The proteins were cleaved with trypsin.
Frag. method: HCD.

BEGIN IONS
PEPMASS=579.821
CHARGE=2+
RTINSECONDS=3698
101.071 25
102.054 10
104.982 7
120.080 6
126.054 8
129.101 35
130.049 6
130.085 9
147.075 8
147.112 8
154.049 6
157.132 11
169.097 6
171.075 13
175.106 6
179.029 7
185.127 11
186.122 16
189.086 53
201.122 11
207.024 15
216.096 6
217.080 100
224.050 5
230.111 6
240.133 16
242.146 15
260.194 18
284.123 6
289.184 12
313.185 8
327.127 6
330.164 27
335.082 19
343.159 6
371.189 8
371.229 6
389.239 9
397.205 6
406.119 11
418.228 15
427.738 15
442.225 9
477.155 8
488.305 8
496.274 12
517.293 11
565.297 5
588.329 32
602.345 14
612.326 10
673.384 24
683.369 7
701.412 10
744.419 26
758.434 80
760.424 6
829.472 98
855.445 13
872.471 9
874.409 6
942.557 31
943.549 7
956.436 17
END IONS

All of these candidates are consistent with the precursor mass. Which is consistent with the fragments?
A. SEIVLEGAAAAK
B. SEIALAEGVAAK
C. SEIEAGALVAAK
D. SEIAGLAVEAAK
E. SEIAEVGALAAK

The answer is D. Matching b and y ions: 6 for A, 7 for B, 6 for C, 11 for D and 7 for E.

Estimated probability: 0.99
Annotation: 217.080 = b(2) | 829.472 = y(9) | 758.434 = y(8) | 189.086 = a(2) | 129.101 = y(1)-H2O | 588.329 = y(6) | 942.557 = y(10) | 330.164 = b(3) | 242.146 = int IAG | 418.228 = y(4) | 289.184 = y(3) | 157.132 = int IA-CO | 517.293 = y(5) | 201.122 = y(2)-NH3 | 185.127 = int IA | 701.412 = y(7) | 102.054 = imm(E) | 130.085 = y(1)-NH3 | 147.112 = y(1) | 371.189 = int EIAG | 313.185 = int AGLA